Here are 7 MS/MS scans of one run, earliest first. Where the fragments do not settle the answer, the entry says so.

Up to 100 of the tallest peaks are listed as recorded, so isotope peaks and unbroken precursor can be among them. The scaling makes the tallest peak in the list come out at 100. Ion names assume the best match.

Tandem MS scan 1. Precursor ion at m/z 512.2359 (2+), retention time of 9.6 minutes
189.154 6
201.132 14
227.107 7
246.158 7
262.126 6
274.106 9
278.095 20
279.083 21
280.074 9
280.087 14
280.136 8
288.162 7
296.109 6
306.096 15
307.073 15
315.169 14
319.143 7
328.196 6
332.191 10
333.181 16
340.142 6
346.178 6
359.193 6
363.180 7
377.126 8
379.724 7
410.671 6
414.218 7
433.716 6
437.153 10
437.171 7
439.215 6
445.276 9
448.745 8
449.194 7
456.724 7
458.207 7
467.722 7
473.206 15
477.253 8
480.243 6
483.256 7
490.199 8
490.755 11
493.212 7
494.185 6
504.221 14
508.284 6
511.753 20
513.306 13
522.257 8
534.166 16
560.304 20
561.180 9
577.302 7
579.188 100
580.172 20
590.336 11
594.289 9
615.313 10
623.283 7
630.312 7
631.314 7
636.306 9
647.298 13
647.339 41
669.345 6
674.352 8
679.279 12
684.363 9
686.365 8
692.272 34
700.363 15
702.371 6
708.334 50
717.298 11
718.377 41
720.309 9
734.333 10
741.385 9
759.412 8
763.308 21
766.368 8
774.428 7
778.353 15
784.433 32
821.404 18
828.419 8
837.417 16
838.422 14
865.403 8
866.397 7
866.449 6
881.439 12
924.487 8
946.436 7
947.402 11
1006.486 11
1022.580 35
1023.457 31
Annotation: no ion series assigned
Candidate: unknown
Observed mass: 1022.457 Da

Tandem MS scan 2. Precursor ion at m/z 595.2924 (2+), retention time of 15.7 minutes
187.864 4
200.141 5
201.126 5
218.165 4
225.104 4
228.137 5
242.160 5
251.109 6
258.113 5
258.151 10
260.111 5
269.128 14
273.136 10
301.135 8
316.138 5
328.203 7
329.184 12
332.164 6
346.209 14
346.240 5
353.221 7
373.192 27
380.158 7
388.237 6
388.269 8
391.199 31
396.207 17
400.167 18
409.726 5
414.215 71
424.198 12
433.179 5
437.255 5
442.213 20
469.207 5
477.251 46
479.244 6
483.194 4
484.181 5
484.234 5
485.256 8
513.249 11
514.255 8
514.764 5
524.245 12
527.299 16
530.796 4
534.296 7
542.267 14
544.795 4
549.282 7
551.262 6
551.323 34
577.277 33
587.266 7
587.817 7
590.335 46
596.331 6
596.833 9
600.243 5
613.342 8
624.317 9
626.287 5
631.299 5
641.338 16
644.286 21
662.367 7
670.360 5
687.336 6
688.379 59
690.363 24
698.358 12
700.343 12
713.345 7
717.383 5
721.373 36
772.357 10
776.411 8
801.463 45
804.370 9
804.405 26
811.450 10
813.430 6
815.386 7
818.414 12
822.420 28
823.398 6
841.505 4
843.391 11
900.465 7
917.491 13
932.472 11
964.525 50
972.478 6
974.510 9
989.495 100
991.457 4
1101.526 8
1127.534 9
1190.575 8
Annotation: 346.209 -> y3; 477.251 -> y4; 590.335 -> y5; 721.373 -> y6; 804.405 -> y7; 932.472 -> y8; 989.495 -> y9; 258.113 -> b3; 469.207 -> b5; 600.243 -> b6; 200.141 -> y2-H2O; 201.126 -> y2-NH3; 329.184 -> y3-NH3; 972.478 -> y9-NH3; 1101.526 -> y10-NH3; 551.262 -> y10-NH3^2; 269.128 -> internal GQT(-h2o); 373.192 -> internal LMQ; 400.167 -> internal GQT(-h2o)M
Candidate: AEGQT(-h2o)MLMQAK, probability 80%; else none of these, probability 20%
Observed mass: 1188.570 Da

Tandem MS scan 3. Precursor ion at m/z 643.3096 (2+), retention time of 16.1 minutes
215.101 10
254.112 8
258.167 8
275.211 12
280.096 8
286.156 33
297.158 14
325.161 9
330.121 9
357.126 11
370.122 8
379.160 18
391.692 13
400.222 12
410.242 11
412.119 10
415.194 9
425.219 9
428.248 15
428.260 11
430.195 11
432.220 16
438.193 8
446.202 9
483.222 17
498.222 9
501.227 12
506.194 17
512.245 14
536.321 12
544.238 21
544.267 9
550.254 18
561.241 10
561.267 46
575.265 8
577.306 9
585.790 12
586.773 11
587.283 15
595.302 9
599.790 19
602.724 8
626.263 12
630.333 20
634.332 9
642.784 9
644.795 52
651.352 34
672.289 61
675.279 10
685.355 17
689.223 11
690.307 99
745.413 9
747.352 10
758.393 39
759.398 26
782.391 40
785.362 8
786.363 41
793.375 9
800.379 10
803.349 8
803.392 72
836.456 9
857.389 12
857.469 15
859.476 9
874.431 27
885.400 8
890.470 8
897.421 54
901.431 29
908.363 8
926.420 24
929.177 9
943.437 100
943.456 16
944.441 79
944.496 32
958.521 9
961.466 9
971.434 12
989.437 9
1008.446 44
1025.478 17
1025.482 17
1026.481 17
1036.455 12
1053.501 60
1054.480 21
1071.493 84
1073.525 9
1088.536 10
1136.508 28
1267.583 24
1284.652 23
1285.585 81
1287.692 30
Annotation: 432.220 -> y3; 561.267 -> y4; 690.307 -> y5; 803.392 -> y6; 874.431 -> y7; 943.456 -> y8; 1071.493 -> y9; 585.790 -> y10^2; 215.101 -> b2; 483.222 -> b5; 286.156 -> y2-NH3; 415.194 -> y3-NH3; 544.238 -> y4-NH3; 672.289 -> y5-H2O; 786.363 -> y6-NH3; 857.389 -> y7-NH3; 926.420 -> y8-NH3; 1053.501 -> y9-H2O; 1054.480 -> y9-NH3; 297.158 -> internal VQS(-h2o)
Candidate: DVQS(-h2o)ALEEEQR, probability 90%
Elemental formula: C52H84N16O22
Calculated monoisotopic mass: 1284.5946 Da
Backbone bonds with an ion: 8 of 10
Observed mass: 1284.605 Da

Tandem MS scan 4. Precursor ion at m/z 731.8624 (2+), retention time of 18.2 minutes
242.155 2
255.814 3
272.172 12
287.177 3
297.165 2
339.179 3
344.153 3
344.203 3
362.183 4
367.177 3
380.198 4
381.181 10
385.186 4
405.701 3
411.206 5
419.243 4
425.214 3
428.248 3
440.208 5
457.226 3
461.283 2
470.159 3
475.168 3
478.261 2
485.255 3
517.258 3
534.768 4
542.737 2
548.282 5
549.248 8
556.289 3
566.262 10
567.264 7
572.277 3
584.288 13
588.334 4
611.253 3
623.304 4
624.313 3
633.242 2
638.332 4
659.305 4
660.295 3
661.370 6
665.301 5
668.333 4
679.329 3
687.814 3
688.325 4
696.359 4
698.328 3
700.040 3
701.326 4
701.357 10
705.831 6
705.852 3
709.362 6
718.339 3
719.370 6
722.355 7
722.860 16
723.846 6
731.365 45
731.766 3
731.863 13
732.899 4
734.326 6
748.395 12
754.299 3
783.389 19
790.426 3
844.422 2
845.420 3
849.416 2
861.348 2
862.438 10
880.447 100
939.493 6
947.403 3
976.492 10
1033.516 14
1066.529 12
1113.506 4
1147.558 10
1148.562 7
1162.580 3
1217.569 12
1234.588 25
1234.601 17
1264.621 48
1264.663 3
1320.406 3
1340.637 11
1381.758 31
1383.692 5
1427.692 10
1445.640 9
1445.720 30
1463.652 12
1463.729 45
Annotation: 272.172 -> y2; 419.243 -> y3; 548.282 -> y4; 661.370 -> y5; 748.395 -> y6; 862.438 -> y7; 976.492 -> y8; 1033.516 -> y9; 517.258 -> y9^2; 1147.558 -> y10; 1234.588 -> y11; 844.422 -> y7-H2O; 845.420 -> y7-NH3; 1217.569 -> y11-NH3; 411.206 -> b4-H2O; 287.177 -> a3; 722.355 -> precursor-H2O^2; 722.860 -> precursor-NH3^2; 731.365 -> precursor^2; 731.863 -> precursor^2 13C; 1148.562 -> y10 13C
Candidate: NISNGNNSIEFPR via the M+1 peak, probability 99%
Elemental formula: C61H96N20O22
Calculated monoisotopic mass: 1460.7008 Da
Backbone bonds with an ion: 10 of 12
Observed mass: 1461.710 Da (M+1 peak)

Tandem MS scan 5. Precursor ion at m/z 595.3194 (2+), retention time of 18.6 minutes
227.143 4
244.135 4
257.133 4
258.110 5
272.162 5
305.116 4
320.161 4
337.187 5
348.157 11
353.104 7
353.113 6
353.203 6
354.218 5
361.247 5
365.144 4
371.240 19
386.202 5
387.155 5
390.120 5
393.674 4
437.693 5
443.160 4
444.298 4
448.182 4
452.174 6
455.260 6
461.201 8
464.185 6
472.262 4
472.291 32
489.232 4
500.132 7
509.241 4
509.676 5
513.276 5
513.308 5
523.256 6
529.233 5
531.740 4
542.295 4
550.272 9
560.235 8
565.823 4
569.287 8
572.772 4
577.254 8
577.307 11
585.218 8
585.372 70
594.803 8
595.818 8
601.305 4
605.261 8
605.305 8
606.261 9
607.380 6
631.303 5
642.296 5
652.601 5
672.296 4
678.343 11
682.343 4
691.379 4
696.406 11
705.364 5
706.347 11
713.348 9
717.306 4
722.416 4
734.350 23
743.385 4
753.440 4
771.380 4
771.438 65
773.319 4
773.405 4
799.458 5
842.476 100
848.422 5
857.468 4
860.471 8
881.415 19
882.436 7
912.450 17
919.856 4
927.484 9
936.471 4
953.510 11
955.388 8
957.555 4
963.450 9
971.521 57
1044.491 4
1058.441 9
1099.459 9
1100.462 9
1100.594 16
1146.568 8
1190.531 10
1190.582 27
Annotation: 371.240 -> y3; 472.291 -> y4; 585.372 -> y5; 771.438 -> y6; 842.476 -> y7; 971.521 -> y8; 348.157 -> b3; 605.261 -> b5; 354.218 -> y3-NH3; 455.260 -> y4-NH3; 953.510 -> y8-H2O; 320.161 -> a3; 258.110 -> internal AE(cam); 387.155 -> internal EAE(cam)
Candidate: AFEAE(cam)ITPVR, probability 90%
Elemental formula: C53H84N14O17
Calculated monoisotopic mass: 1188.6139 Da
Backbone bonds with an ion: 6 of 9
Observed mass: 1188.624 Da

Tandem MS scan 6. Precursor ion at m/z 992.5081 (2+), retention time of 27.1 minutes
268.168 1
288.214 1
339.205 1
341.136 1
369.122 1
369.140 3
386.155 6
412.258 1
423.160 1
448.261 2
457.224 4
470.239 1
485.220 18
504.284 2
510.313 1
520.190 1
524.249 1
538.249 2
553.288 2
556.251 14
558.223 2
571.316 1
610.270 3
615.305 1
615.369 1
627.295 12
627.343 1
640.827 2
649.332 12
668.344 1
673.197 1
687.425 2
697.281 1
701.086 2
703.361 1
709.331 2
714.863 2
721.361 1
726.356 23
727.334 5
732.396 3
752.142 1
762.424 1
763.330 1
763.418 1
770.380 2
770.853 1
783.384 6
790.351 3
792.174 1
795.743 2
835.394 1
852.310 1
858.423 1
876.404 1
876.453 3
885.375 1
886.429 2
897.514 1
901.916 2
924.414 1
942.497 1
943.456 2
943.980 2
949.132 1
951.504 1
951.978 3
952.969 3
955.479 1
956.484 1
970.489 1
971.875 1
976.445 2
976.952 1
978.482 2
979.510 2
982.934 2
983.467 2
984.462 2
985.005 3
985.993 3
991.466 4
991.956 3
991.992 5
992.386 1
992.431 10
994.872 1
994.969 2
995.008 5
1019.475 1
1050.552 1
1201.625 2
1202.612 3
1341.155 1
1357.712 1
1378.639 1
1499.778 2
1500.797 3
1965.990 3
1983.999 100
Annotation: 649.332 -> y5; 762.424 -> y6; 876.453 -> y7; 1201.625 -> y10; 1357.712 -> y12; 1499.778 -> y14; 386.155 -> b3; 485.220 -> b4; 556.251 -> b5; 627.295 -> b6; 726.356 -> b7; 783.384 -> b8; 979.510 -> b10; 538.249 -> b5-H2O; 457.224 -> a4; 1983.999 -> precursor; 268.168 -> internal PAV; 339.205 -> internal PAVA
Candidate: (cam)-C(cam)PAVAAVGPVENLPDYVR, probability 75%; else none of these, probability 25%
Observed mass: 1983.002 Da

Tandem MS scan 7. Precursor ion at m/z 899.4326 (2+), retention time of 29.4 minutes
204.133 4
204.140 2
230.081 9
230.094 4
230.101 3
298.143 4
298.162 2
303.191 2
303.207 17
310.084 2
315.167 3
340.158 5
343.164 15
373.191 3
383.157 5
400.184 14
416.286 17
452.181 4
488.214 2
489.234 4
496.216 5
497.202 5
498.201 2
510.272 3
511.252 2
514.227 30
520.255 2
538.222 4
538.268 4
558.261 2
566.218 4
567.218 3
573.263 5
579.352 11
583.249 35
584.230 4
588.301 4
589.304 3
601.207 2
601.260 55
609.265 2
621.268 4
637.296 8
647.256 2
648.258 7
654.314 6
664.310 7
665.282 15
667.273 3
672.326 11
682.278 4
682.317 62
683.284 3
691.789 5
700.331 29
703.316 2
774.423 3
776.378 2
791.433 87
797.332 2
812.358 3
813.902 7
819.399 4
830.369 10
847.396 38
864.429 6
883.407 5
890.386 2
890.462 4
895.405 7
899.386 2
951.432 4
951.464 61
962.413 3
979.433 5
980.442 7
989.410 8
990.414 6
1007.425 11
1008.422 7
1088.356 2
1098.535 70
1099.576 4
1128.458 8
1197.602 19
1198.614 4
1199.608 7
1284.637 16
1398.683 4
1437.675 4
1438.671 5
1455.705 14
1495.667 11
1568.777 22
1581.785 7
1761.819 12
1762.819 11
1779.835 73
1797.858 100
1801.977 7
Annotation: 204.133 -> y2; 303.207 -> y3; 416.286 -> y4; 579.352 -> y5; 791.433 -> y7; 951.464 -> y8; 1098.535 -> y9; 1197.602 -> y10; 1284.637 -> y11; 1398.683 -> y12; 1455.705 -> y13; 1568.777 -> y14; 230.081 -> b2; 343.164 -> b3; 400.184 -> b4; 514.227 -> b5; 601.260 -> b6; 700.331 -> b7; 847.396 -> b8; 1007.425 -> b9; 1495.667 -> b13; 1437.675 -> y13-H2O; 1438.671 -> y13-NH3; 776.378 -> y14-NH3^2; 496.216 -> b5-H2O; 497.202 -> b5-NH3; 583.249 -> b6-H2O; 584.230 -> b6-NH3; 682.317 -> b7-H2O; 830.369 -> b8-NH3; 989.410 -> b9-H2O; 315.167 -> a3; 573.263 -> a6; 819.399 -> a8; 979.433 -> a9; 1797.858 -> precursor; 489.234 -> internal PDYL; 498.201 -> b5-NH3 13C; 990.414 -> b9-H2O 13C; 1008.422 -> b9 13C; 1198.614 -> y10 13C
Candidate: (cam)-DGLGNSVFC(cam)PDYLVGK, probability 55%; else D(cam)GLGNSVFC(cam)PDYLVGK, probability 15%; else none of these, probability 30%
Observed mass: 1796.851 Da

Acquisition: The protease here was trypsin. Spectra were acquired on timsTOF Pro.